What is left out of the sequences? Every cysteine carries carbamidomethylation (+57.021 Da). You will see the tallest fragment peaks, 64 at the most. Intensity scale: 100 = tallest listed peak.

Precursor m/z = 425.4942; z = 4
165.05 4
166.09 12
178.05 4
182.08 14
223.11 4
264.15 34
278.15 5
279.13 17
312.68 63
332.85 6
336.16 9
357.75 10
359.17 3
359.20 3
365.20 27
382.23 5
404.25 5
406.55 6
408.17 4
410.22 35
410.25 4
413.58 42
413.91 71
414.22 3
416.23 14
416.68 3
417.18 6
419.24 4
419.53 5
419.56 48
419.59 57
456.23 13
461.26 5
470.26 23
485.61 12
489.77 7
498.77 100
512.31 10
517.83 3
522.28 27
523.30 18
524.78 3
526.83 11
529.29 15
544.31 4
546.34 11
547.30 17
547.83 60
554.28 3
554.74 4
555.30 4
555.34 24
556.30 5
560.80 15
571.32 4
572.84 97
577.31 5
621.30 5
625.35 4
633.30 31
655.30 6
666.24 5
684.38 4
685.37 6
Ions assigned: 357.75 = y6(2+), 523.30 = y9(2+), 572.84 = y10(2+), 382.23 = y10(3+), 485.61 = y13(3+), 529.29 = y14(3+), 359.17 = b3, 456.23 = b4, 555.30 = b5
Assignment: IMNPVVESDKKRAVL
Estimated probability: 99%
Modifications: none
Chemical formula: C74H131N21O22S
Monoisotopic mass: 1697.9498 Da
Matched intensity: 16%
Bonds covered: 7 of 14
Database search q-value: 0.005
Source protein: ATP synthase delta chain, chloroplastic (ATPD, Q42687)
Residues: 80-94
Taxon: Chlamydomonas reinhardtii
Observed mass: 1697.948 Da
Stretches of unproven order: E7-D9, K10-L15

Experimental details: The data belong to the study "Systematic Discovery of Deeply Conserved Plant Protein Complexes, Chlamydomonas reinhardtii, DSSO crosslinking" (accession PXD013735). The biological source of the sample is Chlamydomonas reinhardtii. Sample conditions: run type: fraction series; strain: UTEX 90; material: whole-cell native extract; treatment: DSSO crosslinking (0.5 mM, 1 hour); extract: size exclusion chromatography fraction of native extract; fraction: SEC fraction 15. Protein cleavage by chymotrypsin. Instrument: Orbitrap Fusion Lumos, CID.